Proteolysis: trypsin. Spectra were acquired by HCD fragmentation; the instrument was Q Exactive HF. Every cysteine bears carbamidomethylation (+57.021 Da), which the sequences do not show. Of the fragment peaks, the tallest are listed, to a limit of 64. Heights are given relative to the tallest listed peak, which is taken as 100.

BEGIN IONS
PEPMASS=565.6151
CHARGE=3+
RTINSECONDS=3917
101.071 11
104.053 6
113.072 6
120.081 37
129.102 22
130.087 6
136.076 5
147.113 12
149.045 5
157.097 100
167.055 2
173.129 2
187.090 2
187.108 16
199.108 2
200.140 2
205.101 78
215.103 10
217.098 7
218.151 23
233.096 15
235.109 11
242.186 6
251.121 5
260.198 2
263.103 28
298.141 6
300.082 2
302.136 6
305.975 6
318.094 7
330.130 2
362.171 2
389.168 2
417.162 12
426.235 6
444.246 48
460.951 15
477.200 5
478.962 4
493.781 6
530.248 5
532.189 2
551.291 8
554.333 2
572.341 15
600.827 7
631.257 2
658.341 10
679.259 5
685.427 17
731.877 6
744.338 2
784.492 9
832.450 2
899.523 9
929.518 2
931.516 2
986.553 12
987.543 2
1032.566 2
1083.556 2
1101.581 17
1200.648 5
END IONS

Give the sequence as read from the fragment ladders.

The precursor at m/z 565.6151, charge 3+, has a neutral mass of 1693.823 Da.

With water plus a proton (19.018) as the starting point, the y ladder from the C-terminus reads:
y1 147.113: +128.095 = K
y2 218.151: +71.038 = A
y4 444.246: +226.095 = a gap that could be E + P
y5 572.341: +128.095 = K
y6 685.427: +113.086 = L/I
y7 784.492: +99.065 = V
y8 899.523: +115.031 = D
y9 986.553: +87.030 = S
y10 1101.581: +115.028 = D
y11 1200.648: +99.067 = V
Gap from the last y ion to MH+: 494.18 = residues left unassigned

That gives [494.18]VDSDVLK[226.095]AK; these steps do not settle the rest. L stands for leucine or isoleucine, which have the same mass.

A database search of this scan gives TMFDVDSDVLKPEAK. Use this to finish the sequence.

The gap of 494.18 is TMFD, calculated 494.184.
The gap of 226.095 is PE, calculated 226.095.
The peptide's calculated mass is 1693.823 Da.

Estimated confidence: firm, 99%
Explained peaks: 147.113 = y1 +K | 218.151 = y2 +A | 444.246 = y4 +PE | 572.341 = y5 +K | 685.427 = y6 +L | 784.492 = y7 +V | 899.523 = y8 +D | 986.553 = y9 +S | 493.781 = y9++ | 1101.581 = y10 +D | 551.291 = y10++ | 1200.648 = y11 +V | 600.827 = y11++ | 658.341 = y12++ +D | 731.877 = y13++ +F | 233.096 = b2 +TM | 129.102 = y1-H2O | 130.087 = y1-NH3 | 200.140 = y2-H2O | 426.235 = y4-H2O | 554.333 = y5-H2O | 205.101 = a2 | 187.108 = internal DV-CO | 215.103 = internal DV | 235.109 = internal FD-CO | 242.186 = internal LK | 263.103 = internal FD | 298.141 = internal PEA | 300.082 = internal DSD-H2O | 302.136 = internal VDS | 318.094 = internal DSD | 330.130 = internal DVD | 362.171 = internal FDV | 417.162 = internal DVDS | 477.200 = internal FDVD | 104.053 = Imm-M | 120.081 = Imm-F